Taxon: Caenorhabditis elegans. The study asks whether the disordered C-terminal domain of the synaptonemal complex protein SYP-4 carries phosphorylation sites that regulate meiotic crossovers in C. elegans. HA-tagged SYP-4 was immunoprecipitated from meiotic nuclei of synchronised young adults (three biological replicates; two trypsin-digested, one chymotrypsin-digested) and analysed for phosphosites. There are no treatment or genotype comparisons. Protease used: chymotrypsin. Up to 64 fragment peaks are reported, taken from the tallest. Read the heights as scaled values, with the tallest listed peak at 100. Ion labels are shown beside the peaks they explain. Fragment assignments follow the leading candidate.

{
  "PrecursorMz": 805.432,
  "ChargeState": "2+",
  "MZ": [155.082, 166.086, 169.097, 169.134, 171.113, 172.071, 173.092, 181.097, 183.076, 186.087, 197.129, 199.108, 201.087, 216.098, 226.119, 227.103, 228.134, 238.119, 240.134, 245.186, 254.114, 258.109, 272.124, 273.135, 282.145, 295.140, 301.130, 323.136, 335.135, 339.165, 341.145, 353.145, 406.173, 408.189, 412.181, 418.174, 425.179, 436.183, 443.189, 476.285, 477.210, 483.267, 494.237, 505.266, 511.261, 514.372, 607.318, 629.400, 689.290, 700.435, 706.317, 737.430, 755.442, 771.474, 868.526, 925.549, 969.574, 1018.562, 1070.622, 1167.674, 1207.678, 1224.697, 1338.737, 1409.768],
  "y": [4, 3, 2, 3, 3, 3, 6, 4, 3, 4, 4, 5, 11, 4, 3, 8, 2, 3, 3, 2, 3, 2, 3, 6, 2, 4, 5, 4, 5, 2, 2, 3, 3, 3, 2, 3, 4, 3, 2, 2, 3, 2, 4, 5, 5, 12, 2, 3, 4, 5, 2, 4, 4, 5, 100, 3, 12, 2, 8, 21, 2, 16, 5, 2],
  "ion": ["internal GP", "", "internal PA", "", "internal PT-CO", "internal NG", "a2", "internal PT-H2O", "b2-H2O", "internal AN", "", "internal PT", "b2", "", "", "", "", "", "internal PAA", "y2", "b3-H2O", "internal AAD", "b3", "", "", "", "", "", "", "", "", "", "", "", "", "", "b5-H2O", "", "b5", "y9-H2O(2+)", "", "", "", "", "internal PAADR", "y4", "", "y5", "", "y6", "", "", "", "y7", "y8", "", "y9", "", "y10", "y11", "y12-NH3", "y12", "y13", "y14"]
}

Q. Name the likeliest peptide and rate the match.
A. EAANGPTTPAADRILL
Probability correct: 99%

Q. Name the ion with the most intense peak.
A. The peak at m/z 868.526 belongs to y8, i.e. the last 8 residues (PAADRILL), charge 1+.